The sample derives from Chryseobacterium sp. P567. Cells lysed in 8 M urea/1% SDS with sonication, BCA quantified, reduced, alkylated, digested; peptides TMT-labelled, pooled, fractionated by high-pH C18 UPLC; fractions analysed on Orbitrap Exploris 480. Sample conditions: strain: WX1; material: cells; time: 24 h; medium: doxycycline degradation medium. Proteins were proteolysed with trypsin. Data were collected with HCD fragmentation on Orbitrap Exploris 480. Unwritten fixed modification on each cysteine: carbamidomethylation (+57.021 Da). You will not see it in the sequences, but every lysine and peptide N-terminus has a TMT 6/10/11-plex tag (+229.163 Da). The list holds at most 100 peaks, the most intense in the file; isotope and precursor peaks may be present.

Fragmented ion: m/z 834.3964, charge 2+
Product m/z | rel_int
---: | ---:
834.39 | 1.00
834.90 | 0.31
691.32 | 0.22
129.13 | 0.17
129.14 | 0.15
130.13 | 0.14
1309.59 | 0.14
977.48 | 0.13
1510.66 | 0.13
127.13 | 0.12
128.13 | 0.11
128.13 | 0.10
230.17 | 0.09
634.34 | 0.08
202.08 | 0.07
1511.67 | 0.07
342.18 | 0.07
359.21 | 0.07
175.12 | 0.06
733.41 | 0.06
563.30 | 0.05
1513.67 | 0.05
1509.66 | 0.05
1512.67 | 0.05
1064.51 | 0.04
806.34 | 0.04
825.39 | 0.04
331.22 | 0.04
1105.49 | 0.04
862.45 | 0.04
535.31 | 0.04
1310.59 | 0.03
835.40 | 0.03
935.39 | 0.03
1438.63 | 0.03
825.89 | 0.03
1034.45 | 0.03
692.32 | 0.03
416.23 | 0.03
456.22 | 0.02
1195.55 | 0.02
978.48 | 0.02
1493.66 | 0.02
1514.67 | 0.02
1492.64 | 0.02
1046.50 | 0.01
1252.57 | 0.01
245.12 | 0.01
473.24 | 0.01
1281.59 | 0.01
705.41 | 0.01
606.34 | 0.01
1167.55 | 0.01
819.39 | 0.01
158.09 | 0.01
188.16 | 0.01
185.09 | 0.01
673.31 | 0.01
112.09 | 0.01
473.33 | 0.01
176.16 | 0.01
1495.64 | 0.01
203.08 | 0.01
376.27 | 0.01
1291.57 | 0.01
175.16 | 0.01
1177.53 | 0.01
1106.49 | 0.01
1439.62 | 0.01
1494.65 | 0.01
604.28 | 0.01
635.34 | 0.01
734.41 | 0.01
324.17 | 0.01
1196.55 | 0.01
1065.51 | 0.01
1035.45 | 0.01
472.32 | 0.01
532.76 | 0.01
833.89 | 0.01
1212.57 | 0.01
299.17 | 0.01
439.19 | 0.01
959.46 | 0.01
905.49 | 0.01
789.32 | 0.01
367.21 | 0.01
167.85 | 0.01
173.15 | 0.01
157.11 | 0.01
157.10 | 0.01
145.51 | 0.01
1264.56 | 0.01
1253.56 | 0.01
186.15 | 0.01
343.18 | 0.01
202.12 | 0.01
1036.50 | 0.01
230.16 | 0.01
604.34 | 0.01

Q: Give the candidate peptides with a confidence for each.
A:
  EGFAVEDSMNPSR (secure, 99%)

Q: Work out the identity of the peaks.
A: 175.12 y_1; 473.24 y_4; 604.28 y_5; 691.32 y_6; 806.34 y_7; 935.39 y_8; 1034.45 y_9; 1105.49 y_10; 1252.57 y_11; 359.21 b_1; 416.23 b_2; 563.30 b_3; 634.34 b_4; 733.41 b_5; 862.45 b_6; 977.48 b_7; 1064.51 b_8; 1195.55 b_9; 1309.59 b_10; 157.11 y_1-H2O; 158.09 y_1-NH3; 245.12 y_2-NH3; 342.18 y_3-NH3; 456.22 y_4-NH3; 673.31 y_6-H2O; 789.32 y_7-NH3; 959.46 b_7-H2O; 1046.50 b_8-H2O; 1177.53 b_9-H2O; 1291.57 b_10-H2O; 331.22 a_1; 535.31 a_3; 606.34 a_4; 705.41 a_5; 1167.55 a_9; 1281.59 a_10; 825.39 p-H2O++; 834.39 p++; 157.10 int. PS-CO; 185.09 int. PS; 112.09 imm(R-NH3); 230.17 whole tag; 127.13 tag reporter; 128.13 tag reporter; 128.13 tag reporter; 129.13 tag reporter; 129.14 tag reporter; 130.13 tag reporter; 343.18 y_3-NH3 M+1; 635.34 b_4 M+1; 692.32 y_6 M+1; 734.41 b_5 M+1; 825.89 p-H2O++ M+1; 834.90 p++ M+1; 835.40 p++ M+2; 978.48 b_7 M+1; 1035.45 y_9 M+1; 1065.51 b_8 M+1; 1106.49 y_10 M+1; 1196.55 b_9 M+1; 1310.59 b_10 M+1

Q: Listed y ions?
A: y1, y4, y5, y6, y7, y8, y9, y10 and y11.

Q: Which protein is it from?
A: UDP-glucose 6-dehydrogenase (AOB46_07630, A0A0N0ZX99, Chryseobacterium indologenes), residues 153 to 165; number of other genes with the same peptide: 2.